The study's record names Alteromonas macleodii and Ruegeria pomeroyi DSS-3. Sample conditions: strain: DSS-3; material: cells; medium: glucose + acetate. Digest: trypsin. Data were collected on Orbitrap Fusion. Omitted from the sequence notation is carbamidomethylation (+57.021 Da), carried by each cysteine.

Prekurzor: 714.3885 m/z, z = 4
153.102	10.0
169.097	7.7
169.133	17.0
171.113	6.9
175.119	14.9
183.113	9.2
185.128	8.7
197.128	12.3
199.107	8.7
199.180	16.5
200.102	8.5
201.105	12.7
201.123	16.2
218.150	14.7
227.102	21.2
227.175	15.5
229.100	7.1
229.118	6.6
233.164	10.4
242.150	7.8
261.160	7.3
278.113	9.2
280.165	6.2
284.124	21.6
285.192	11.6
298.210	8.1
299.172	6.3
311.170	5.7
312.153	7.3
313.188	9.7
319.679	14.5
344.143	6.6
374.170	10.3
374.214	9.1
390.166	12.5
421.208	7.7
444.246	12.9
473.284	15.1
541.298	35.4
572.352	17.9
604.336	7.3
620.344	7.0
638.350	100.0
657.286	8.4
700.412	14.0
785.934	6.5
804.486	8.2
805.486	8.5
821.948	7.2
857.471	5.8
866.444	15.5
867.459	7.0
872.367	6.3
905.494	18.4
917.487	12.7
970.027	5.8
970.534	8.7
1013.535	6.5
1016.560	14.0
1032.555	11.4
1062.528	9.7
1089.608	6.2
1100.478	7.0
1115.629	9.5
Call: LFMEDGKQIPVTVLQLDNLQVVAQR [90%]
Modifications: none; Formula: C127H212N34O38S; Bond coverage: 7 of 24; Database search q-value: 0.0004; Order taken from the database: L1-F2, M3-I9, P10-L19, A23-Q24
Peaks accounted for: [(175.119, "y1 +R"), (374.214, "y3 +AQ"), (473.284, "y4 +V"), (572.352, "y5 +V"), (700.412, "y6 +Q"), (261.160, "b2 +LF"), (1062.528, "b9"), (233.164, "a2")]